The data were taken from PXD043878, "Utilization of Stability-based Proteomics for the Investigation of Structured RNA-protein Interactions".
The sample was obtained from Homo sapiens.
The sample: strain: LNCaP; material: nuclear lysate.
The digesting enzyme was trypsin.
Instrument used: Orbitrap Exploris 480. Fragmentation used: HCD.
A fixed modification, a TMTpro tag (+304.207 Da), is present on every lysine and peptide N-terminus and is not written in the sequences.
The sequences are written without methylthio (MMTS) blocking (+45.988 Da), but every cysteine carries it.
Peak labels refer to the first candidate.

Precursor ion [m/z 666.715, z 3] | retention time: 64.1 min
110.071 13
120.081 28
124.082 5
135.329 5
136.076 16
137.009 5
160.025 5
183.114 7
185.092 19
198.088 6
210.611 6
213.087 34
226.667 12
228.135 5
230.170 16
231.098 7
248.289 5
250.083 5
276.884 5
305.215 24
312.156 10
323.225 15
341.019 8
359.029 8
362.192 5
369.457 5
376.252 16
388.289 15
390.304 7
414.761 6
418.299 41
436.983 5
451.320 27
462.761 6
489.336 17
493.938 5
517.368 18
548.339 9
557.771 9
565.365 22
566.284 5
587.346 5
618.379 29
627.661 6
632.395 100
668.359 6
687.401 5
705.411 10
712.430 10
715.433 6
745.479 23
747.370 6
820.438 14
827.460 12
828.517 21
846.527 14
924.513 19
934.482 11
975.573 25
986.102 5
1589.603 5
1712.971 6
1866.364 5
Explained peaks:
y1 +K: 451.320
y2 +N: 565.365
y3 +F: 712.430
y4 +D: 827.460
y5 +P: 924.513
y5++: 462.761
b1 +L: 418.299
b2 +V: 517.368
b3 +D: 632.395
b4 +I: 745.479
b5 +T: 846.527
b6 +E: 975.573
y2-NH3: 548.339
b5-H2O: 828.517
a1: 390.304
PD-CO internal: 185.092
PD internal: 213.087
TE internal: 231.098
VPD internal: 312.156
Imm-F: 120.081
intact tag: 305.215
Interpretation: LVDITEVPDFNK (prob. 0.99)
Chemical formula: C79[13C]14H150N16[15N]4O27 | Monoisotopic mass: 1997.1330 Da | Taxon: Homo sapiens | Precursor neutral mass: 1997.123 Da